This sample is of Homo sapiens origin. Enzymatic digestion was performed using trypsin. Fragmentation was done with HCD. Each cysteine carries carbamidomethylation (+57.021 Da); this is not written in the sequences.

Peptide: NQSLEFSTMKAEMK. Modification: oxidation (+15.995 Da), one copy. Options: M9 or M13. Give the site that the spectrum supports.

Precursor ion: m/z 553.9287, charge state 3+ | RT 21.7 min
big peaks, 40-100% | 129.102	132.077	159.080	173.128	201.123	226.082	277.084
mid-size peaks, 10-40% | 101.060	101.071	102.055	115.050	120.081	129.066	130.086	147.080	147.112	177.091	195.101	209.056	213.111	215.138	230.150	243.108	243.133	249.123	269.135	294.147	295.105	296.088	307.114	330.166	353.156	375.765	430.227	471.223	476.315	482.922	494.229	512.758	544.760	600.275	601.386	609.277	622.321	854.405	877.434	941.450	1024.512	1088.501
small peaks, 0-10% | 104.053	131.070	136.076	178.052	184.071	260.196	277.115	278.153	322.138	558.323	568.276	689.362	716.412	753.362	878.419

The modification must be on M13, not on M9, to fit y2 at 294.147, y4 at 494.229 and y5 at 622.321. Assigned site M13: NQSLEFSTMKAEM[Oxidation]K.

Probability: 99%
Labelled peaks: 101.071 (imm Q) | 102.055 (imm E) | 104.053 (imm M) | 120.081 (imm F) | 129.102 (y1-H2O) | 130.086 (y1-NH3) | 147.112 (y1) | 226.082 (b2-NH3) | 230.150 (y2-CH4SO) | 243.108 (b2) | 294.147 (y2) | 330.166 (SLE internal) | 430.227 (y4-CH4SO) | 471.223 (y8++) | 494.229 (y4) | 512.758 (y9-CH4SO++) | 544.760 (y9++) | 558.323 (y5-CH4SO) | 600.275 (y10-H2O++) | 609.277 (y10++) | 622.321 (y5) | 689.362 (y6-CH4SO) | 753.362 (y6) | 854.405 (y7) | 941.450 (y8) | 1024.512 (y9-CH4SO) | 1088.501 (y9)